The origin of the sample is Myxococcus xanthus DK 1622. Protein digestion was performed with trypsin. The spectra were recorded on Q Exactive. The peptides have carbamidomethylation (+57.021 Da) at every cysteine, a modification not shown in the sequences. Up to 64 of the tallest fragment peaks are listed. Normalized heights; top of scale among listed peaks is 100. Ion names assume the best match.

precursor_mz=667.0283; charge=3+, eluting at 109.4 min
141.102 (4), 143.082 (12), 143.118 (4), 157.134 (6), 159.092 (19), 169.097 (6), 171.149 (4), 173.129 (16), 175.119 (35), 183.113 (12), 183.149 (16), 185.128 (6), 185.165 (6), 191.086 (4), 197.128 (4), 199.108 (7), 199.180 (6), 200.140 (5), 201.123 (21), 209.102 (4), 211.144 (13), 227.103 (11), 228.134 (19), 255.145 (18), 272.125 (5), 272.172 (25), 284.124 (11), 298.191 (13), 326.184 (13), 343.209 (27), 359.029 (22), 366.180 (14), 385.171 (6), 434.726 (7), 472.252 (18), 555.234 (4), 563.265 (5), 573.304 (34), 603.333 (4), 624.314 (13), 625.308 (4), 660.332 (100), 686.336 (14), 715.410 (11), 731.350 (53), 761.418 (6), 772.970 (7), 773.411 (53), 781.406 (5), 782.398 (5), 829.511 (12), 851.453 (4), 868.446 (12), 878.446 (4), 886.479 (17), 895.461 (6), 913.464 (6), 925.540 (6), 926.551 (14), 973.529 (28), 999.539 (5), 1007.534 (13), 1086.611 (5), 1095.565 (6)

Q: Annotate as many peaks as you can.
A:
  175.12 y(1) +R
  272.17 y(2) +P
  343.21 y(3) +A
  472.25 y(4) +E
  573.30 y(5) +T
  660.33 y(6) +S
  773.41 y(7) +L
  973.53 y(9) +SL
  1086.61 y(10) +L
  886.48 y(17) 2+
  228.13 b(3) +GGL
  913.46 b(10)
  255.15 y(2)-NH3
  326.18 y(3)-NH3
  895.46 b(10)-H2O
  1095.57 b(12)-H2O
  200.14 a(3)
  141.10 int AP-CO
  169.10 int AP
  173.13 int LS-CO
  183.11 int LS-H2O
  183.15 int LP-CO
  199.11 int PE-CO
  201.12 int LS
  211.14 int LP
  227.10 int PE
  284.12 int PEG
  385.17 int PEGT

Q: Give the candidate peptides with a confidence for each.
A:
1) GGLPEGTSTLLSLLSTEAPR: 0.99

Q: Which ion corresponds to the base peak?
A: m/z 660.332 represents y(6), namely the last 6 residues (STEAPR), charge 1+.

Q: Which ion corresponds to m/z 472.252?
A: m/z 472.252 is identified as y(4), representing the last 4 residues (EAPR), charge 1+.

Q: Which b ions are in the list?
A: b3 and b10.